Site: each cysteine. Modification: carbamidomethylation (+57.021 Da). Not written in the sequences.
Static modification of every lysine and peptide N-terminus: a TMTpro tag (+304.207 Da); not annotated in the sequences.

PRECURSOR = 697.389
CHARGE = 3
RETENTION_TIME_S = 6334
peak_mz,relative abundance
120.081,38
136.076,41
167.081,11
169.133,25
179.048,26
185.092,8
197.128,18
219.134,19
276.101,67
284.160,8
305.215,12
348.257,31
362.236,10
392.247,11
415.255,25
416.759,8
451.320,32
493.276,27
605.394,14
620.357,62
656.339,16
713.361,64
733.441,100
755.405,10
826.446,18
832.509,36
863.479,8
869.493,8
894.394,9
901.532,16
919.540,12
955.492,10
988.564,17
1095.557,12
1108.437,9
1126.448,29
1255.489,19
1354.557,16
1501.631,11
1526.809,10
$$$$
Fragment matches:
y2: 219.13
y4: 415.26
b1: 392.25
b3: 620.36
b4: 733.44
b5: 832.51
b6: 919.54
b6-H2O: 901.53
b7-H2O: 988.56
internal PVS: 284.16
cleaved tag: 305.22
Peptide call: SIDLVSSVDGTPSLPVSL (highly likely, 90%)
Intensity explained: 34%
Backbone bonds with an ion: 7 of 17
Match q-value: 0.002
Species: Rattus norvegicus
Precursor neutral mass: 2089.145 Da
Cleavage: one end was not made by the enzyme

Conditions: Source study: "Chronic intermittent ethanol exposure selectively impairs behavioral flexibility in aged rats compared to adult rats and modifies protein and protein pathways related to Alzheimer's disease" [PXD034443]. Sample origin: Rattus norvegicus. Sample details: material: hippocampus; time: aged (70 weeks old at start); tmt mix: ethanol gavage and water gavage rats; fraction: 2. Proteolysis was carried out with trypsin. Mass spectrometer used: Q Exactive HF.